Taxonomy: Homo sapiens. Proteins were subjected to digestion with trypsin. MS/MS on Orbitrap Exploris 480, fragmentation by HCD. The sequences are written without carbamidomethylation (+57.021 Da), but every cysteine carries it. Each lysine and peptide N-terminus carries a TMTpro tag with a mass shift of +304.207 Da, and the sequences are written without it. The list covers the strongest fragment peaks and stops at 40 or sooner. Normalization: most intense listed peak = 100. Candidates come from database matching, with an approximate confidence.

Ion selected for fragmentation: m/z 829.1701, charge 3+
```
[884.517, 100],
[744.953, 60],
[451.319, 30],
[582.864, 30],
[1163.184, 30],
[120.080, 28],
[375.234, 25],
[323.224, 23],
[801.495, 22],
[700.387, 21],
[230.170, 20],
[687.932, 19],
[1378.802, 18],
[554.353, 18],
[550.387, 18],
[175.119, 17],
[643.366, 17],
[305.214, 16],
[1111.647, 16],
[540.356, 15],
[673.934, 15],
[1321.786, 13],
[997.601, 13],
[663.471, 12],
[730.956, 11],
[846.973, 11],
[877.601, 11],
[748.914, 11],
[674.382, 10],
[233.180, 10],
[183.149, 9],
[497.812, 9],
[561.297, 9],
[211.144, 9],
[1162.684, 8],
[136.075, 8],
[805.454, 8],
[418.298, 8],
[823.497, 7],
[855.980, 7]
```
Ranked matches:
- KE(+14.02)GGLGPLNIPLLADVTR: high, 85%
- anything else: very low, 15%
Modifications: methylation on E2; Elemental formula: C100[13C]14H195N25[15N]4O31; Calculated monoisotopic mass: 2484.4925 Da; Matched intensity: 57%; Bond coverage: 10 of 17; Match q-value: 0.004; From protein: Peroxiredoxin-2 (PRDX2, P32119); Residues: 92-109; Precursor neutral mass: 2484.488 Da
Annotated peaks: 175.12 (y1); 183.15 (internal PL-CO); 211.14 (internal PL); 305.21 (tag ion); 375.23 (y3); 497.81 (b4++); 554.35 (b5++); 561.30 (y5); 582.86 (b6++); 674.38 (y6); 687.93 (b8++); 744.95 (b9++); 801.50 (b10++); 823.50 (precursor-NH3+++); 884.52 (y8); 997.60 (y9); 1111.65 (y10); 1321.79 (y12); 1378.80 (y13)